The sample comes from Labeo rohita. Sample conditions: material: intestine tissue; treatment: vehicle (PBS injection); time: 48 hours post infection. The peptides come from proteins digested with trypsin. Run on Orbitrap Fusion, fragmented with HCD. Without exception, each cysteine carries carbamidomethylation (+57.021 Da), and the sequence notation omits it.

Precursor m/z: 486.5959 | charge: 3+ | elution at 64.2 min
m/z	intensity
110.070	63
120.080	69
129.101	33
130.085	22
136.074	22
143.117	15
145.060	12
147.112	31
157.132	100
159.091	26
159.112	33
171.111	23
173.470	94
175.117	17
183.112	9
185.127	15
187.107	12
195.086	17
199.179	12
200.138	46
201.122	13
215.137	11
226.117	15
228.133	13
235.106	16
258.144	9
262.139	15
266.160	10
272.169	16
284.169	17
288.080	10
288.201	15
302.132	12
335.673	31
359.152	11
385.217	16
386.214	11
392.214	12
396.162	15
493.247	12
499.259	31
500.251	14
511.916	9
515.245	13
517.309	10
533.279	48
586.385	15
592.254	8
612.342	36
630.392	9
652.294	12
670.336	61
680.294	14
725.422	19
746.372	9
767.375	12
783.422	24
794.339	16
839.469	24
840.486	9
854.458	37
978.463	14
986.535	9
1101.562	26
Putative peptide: LGSVDFNLLNTHK 99%
Mods: none | Chemical formula: C65H104N18O20 | Calculated mass: 1456.7674 Da | Precursor error: -1.1 ppm | Cleavages seen: 11 of 12 | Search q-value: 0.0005 | Observed mass: 1456.766 Da | Order not fixed by the main ion series: L1-G2
Peak identities:
120.080: imm. F
110.070: imm. H
612.342: y5
129.101: y1-H2O
499.259: y4
147.112: y1
1101.562: y9
839.469: y7
171.111: b2
130.085: y1-NH3
725.422: y6
284.169: y2
385.217: y3
143.117: a2
302.132: int(SVD)
359.152: int(GSVD)
266.160: y2-H2O
258.144: b3
986.535: y8